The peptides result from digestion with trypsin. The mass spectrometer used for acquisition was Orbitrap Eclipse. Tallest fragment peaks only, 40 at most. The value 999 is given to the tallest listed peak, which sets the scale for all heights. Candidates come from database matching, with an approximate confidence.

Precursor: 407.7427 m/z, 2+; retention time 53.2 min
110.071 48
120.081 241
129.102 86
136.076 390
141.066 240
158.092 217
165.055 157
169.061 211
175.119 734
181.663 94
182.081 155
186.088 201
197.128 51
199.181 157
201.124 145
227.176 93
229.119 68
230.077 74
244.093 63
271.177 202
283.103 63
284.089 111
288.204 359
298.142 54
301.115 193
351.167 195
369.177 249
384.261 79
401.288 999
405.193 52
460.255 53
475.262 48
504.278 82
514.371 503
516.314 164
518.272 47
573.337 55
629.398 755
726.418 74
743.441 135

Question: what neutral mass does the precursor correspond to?
From (m/z − 1.00728) × 2 we get 813.471 Da.

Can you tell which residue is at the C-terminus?
Arginine, symbol R.

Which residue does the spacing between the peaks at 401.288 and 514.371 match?
Subtraction gives 113.083, which matches the residue mass of leucine or isoleucine (L/I) (113.084).

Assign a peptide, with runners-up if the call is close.
#1 ANDILIR	secure, 99%

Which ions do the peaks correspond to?
175.119 y1 | 288.204 y2 | 401.288 y3 | 514.371 y4 | 629.398 y5 | 743.441 y6 | 186.088 b2 | 301.115 b3 | 271.177 y2-NH3 | 384.261 y3-NH3 | 726.418 y6-NH3 | 169.061 b2-NH3 | 283.103 b3-H2O | 284.089 b3-NH3 | 158.092 a2 | 199.181 internal-IL-CO | 201.124 internal-DI-CO | 227.176 internal-IL | 229.119 internal-DI | 230.077 internal-ND

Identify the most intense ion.
m/z 401.288 corresponds to y3, i.e. the last 3 residues (LIR), charge 1+.

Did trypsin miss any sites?
No missed cleavages.